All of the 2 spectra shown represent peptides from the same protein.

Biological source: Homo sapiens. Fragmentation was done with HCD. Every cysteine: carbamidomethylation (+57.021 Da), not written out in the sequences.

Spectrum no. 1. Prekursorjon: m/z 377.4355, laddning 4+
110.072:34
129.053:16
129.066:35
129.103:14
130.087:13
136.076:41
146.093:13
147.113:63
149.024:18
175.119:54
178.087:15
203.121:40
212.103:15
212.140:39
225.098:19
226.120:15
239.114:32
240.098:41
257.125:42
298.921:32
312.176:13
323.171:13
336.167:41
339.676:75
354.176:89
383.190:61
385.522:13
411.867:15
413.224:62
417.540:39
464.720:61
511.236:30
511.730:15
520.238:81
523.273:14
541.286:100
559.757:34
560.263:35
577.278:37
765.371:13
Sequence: QQPPQYSHQTHR, firm
Explained peaks: y4 541.286 | b3 354.176 | y8-NH3 2+ 520.238 | y5 2+ 339.676 | y3 413.224 | y6 2+ 383.190 | y7 2+ 464.720 | y1 175.119 | b2 257.125 | b3-H2O 336.167 | immonium Y 136.076 | b2-NH3 240.098 | y10 3+ 417.540 | y9 2+ 577.278 | immonium H 110.072 | b2-H2O 239.114 | int(SH) 225.098 | int(QP) 226.120 | y4-H2O 523.273 | y2 312.176 | y6 765.371 | int(QPP) 323.171

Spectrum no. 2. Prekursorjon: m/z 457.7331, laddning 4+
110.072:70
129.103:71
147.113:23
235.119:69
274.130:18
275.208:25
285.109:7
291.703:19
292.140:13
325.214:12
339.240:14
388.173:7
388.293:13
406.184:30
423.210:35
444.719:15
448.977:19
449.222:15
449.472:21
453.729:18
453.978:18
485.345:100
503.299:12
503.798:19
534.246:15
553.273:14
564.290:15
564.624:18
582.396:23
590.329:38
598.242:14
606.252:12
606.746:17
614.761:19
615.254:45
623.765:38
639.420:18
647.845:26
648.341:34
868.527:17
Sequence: HPGNQDSSHTQGPPLKK, firm
Explained peaks: y4 485.345 | y1-H2O 129.103 | immonium H 110.072 | b2 235.119 | b12-NH3 2+ 615.254 | y11 2+ 590.329 | b12 2+ 623.765 | y12 2+ isotope 648.341 | b4 406.184 | y12 2+ 647.845 | y2 275.208 | y1 147.113 | y5 582.396 | y5 2+ 291.703 | b12-H2O 2+ 614.761 | y6 639.420 | y16 3+ isotope 564.624 | b3-H2O 274.130 | y8 868.527 | b5 534.246 | y16 3+ 564.290 | int(PLK) 339.240 | b3 292.140 | y3 388.293 | y9 2+ 503.299 | b4-H2O 388.173

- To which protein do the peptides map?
  Cyclin-dependent kinase 8 (CDK8, P49336).

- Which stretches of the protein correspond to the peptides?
  HPGNQDSSHTQGPPLKK (387-403), QQPPQYSHQTHR (452-463).

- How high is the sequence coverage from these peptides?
  Residue count: 29 covered of 464 total (6%).